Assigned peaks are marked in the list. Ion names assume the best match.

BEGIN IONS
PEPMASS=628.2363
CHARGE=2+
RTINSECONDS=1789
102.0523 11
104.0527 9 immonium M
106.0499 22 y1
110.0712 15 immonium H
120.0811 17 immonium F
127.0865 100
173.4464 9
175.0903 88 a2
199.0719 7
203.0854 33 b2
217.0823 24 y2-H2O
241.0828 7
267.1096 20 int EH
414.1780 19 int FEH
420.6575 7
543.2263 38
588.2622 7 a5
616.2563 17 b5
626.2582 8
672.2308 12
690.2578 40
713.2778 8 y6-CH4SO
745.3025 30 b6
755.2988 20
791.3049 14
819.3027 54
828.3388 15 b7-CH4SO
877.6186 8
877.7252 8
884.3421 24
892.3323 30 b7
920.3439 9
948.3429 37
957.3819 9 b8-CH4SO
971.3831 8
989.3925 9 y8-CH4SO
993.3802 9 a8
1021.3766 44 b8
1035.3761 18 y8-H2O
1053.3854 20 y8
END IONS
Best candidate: AMFEHEM(+15.99)EES [confident, 99%]
Explained intensity: 52%
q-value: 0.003

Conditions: Biological source: Homo sapiens. Keep in mind that nobody digested this sample with a protease before measuring it. Data acquired on Orbitrap Fusion.